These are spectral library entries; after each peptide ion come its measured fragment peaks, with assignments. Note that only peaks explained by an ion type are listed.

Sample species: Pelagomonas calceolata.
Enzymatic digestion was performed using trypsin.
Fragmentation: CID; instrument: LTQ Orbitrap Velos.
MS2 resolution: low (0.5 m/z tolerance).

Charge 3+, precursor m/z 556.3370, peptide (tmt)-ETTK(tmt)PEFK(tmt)
376.3:0.415 y1
459.8:0.908 b4++
523.4:0.811 y2
573.0:0.459 b6++
655.2:1.000 y7++
749.5:0.912 y4
750.5:0.358 y4 isotope
Probability: 0.95

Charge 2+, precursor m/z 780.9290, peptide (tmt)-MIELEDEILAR
333.1:0.110 a1
342.3:0.049 y3-NH3
361.1:0.317 b1
446.3:0.091 a2
472.3:0.245 y4
473.3:0.101 y4 isotope
474.2:0.215 b2
475.2:0.052 b2 isotope
575.3:0.055 a3
583.3:0.065 y5-H2O
601.4:1.000 y5
602.4:0.313 y5 isotope
603.3:0.406 b3
604.3:0.135 b3 isotope
688.5:0.045 a4
716.4:0.471 y6 or b4
845.5:0.411 y7
846.4:0.169 y7 isotope
958.5:0.302 y8
959.6:0.175 y8 isotope
960.5:0.805 b6
961.5:0.354 b6 isotope
1069.6:0.064 y9-H2O
1087.6:0.281 y9
1088.6:0.144 y9 isotope
1089.5:0.436 b7
1090.5:0.224 b7 isotope
1200.7:0.281 y10
1201.6:0.204 y10 isotope
1202.7:0.265 b8
1203.6:0.112 b8 isotope
1315.7:0.096 b9
1386.7:0.087 b10
1387.8:0.062 b10 isotope
Probability: 0.99

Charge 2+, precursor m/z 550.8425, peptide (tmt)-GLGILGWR
159.0:0.109 Imm-W
175.0:0.216 y1
287.1:0.221 b1
344.1:0.132 y2-NH3
361.2:0.071 y2
372.3:0.203 a2
400.2:0.221 b2 or y3-H2O
401.2:0.252 y3-NH3
418.2:0.175 y3
457.3:0.599 b3
458.3:0.132 b3 isotope
514.3:0.217 y4-NH3
570.4:0.849 b4
571.3:0.228 b4 isotope
644.5:0.090 y5
655.5:0.097 a5
683.5:0.729 b5
684.5:0.258 b5 isotope
701.4:0.315 y6
702.4:0.169 y6 isotope
740.5:1.000 b6
741.5:0.331 b6 isotope
814.5:0.092 y7
926.6:0.232 b7
927.6:0.134 b7 isotope
Probability: 0.99

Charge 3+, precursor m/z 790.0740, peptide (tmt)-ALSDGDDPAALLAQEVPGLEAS
306.1:0.013 y3
414.4:0.015 b2
536.3:0.039 b9++
555.3:0.082 y6-H2O
556.2:0.024 y6-H2O isotope
571.8:0.119 b10++
573.2:0.470 y6
574.2:0.096 y6 isotope
628.4:0.225 b11++
654.4:0.024 y7-H2O
672.3:0.054 y7
685.0:0.239 b12++
720.5:0.160 b13++
849.2:0.747 b15++
889.6:0.024 b16-H2O++
898.7:1.000 b16++
903.5:0.033 b7
911.6:0.021 y9-H2O
929.5:0.018 y9
1032.3:0.180 b19++
1097.0:0.043 b20++
1142.6:0.052 b10
1255.7:0.068 b11
1256.7:0.032 b11 isotope
1439.7:0.047 b13
1440.8:0.032 b13 isotope
1795.9:0.028 b16
1796.9:0.015 b16 isotope
Probability: 0.99

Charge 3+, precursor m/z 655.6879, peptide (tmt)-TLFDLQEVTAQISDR
290.1:0.136 y2
377.2:0.259 y3
378.4:0.034 y3 isotope
410.4:0.184 b5++
444.3:0.054 b2
474.4:0.146 b6++
490.3:0.284 y4
491.3:0.067 y4 isotope
510.0:0.036 y9++
529.8:0.065 b7-H2O++
539.0:1.000 b7++
574.1:0.042 y10++
588.5:0.451 b8++
591.5:0.064 b3
600.3:0.032 y5-H2O
618.4:0.324 y5
619.4:0.115 y5 isotope
621.4:0.043 y11-H2O++
665.7:0.381 b10-H2O++
689.5:0.364 y6
690.4:0.090 y6 isotope
706.5:0.267 b4
707.6:0.058 b4 isotope
773.4:0.054 y7-NH3
790.5:0.545 y7
791.5:0.162 y7 isotope
795.3:0.651 b12++
819.6:0.245 b5
820.6:0.094 b5 isotope
838.8:0.531 b13++
889.5:0.140 y8
890.5:0.038 y8 isotope
947.6:0.220 b6
948.6:0.097 b6 isotope
1018.6:0.078 y9
1076.7:0.171 b7
1077.6:0.093 b7 isotope
1175.8:0.075 b8
1177.0:0.044 b8 isotope
Probability: 0.99